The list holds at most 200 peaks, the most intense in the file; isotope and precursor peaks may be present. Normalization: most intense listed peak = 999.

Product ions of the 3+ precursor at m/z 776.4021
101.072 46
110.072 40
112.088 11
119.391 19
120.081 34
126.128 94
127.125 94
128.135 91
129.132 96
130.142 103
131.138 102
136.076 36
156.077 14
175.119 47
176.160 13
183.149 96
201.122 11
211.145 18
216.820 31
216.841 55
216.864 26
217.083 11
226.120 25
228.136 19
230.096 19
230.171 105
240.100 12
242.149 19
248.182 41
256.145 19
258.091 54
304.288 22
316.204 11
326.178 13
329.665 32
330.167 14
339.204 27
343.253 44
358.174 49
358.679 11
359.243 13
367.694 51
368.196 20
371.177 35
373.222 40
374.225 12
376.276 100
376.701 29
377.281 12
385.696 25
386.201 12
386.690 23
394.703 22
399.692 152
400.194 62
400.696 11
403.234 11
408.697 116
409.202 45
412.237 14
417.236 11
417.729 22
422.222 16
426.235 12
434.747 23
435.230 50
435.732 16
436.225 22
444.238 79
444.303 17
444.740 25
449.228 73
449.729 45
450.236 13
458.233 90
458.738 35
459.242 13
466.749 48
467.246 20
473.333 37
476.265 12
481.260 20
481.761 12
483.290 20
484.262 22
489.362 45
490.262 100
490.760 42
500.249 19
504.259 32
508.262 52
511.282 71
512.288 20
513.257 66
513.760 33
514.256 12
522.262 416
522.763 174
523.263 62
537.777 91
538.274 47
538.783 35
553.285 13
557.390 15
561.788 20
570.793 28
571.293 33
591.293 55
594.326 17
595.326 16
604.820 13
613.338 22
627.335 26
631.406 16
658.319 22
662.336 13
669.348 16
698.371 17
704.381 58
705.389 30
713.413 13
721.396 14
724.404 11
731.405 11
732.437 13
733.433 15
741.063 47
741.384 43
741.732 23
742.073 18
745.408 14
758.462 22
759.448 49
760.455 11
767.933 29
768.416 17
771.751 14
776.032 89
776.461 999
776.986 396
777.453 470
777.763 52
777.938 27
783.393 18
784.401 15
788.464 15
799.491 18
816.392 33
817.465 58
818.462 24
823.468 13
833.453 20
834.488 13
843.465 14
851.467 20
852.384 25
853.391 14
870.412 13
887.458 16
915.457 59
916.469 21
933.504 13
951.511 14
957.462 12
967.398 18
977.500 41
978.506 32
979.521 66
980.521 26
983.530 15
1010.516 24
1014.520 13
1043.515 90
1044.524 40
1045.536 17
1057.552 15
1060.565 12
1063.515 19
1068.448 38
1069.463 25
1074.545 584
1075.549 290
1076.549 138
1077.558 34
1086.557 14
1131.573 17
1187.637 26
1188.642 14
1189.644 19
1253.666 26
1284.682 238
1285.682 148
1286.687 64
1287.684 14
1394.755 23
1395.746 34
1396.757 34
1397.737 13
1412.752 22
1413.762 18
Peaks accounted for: 175.119 [y1 +R]; 373.222 [y3 +PT]; 504.259 [y4 +M]; 591.293 [y5 +S]; 704.381 [y6 +L]; 817.465 [y7 +L]; 977.500 [y8 +C(cam)]; 1074.545 [y9 +P]; 537.777 [y9 2+]; 1187.637 [y10 +I]; 594.326 [y10 2+]; 1284.682 [y11 +P]; 1412.752 [y12 +Q]; 511.282 [b3 +(tmt)-GSH]; 256.145 [b3 2+]; 658.319 [b4 +M(ox)]; 329.665 [b4 2+]; 358.174 [b5 2+ +G]; 816.392 [b6 +T]; 408.697 [b6 2+]; 915.457 [b7 +V]; 458.233 [b7 2+]; 1043.515 [b8 +Q]; 522.262 [b8 2+]; 570.793 [b9 2+ +P]; 1253.666 [b10 +I]; 627.335 [b10 2+]; 1394.755 [y12-H2O]; 698.371 [y12-NH3 2+]; 399.692 [b6-H2O 2+]; 449.228 [b7-H2O 2+]; 979.521 [b8-CH4SO]; 513.257 [b8-H2O 2+]; 561.788 [b9-H2O 2+]; 483.290 [a3]; 887.458 [a7]; 183.149 [internal PI-CO]; 201.122 [internal TV]; 211.145 [internal PI]; 226.120 [internal QP]; 228.136 [internal VQ]; 230.096 [internal PC(cam)-CO]; 258.091 [internal PC(cam)]; 339.204 [internal QPI]; 371.177 [internal IPC(cam)]; 386.201 [internal GTVQ]; 426.235 [internal TVQP]; 484.262 [internal IPC(cam)L]; 571.293 [internal PC(cam)LLS]; 101.072 [Q immonium]; 110.072 [H immonium]; 112.088 [R-NH3 immonium]; 230.171 [whole tag]; 126.128 [tag reporter]; 127.125 [tag reporter]; 128.135 [tag reporter]; 129.132 [tag reporter]; 130.142 [tag reporter]; 131.138 [tag reporter]; 330.167 [b4 2+ isotope]; 358.679 [b5 2+ isotope]; 374.225 [y3 isotope]; 400.194 [b6-H2O 2+ isotope]; 400.696 [b6-H2O 2+ 2nd isotope]; 409.202 [b6 2+ isotope]; 449.729 [b7-H2O 2+ isotope]; 458.738 [b7 2+ isotope]; 459.242 [b7 2+ 2nd isotope]; 512.288 [b3 isotope]; 513.760 [b8-H2O 2+ isotope]; 514.256 [b8-H2O 2+ 2nd isotope]; 522.763 [b8 2+ isotope]; 523.263 [b8 2+ 2nd isotope]; 538.274 [y9 2+ isotope]; 705.389 [y6 isotope]; 818.462 [y7 isotope]; 978.506 [y8 isotope]; 980.521 [b8-CH4SO isotope]; 1044.524 [b8 isotope]; 1045.536 [b8 2nd isotope]; 1075.549 [y9 isotope]; 1076.549 [y9 2nd isotope]; 1077.558 [y9 3rd isotope]; 1188.642 [y10 isotope]; 1189.644 [y10 2nd isotope]; 1285.682 [y11 isotope]; 1286.687 [y11 2nd isotope]; 1287.684 [y11 3rd isotope]; 1413.762 [y12 isotope]
Sequence: (tmt)-GSHM(ox)GTVQPIPC(cam)LLSMPTR (prob. 0.99)
Calculated monoisotopic mass: 2326.1799 Da
Explained intensity: 55%
Order not shown by the fragments: G1-H3, P17-T18

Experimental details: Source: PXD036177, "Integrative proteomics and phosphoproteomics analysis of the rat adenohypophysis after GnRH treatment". The sample was obtained from Rattus norvegicus. Recorded for this sample: material: adenohypophysis; multiplexed conditions: negative control and GnRH (gonadorelin) treated. The proteins had been digested by trypsin. The mass spectrometer used was Q Exactive HF, with HCD as the fragmentation method.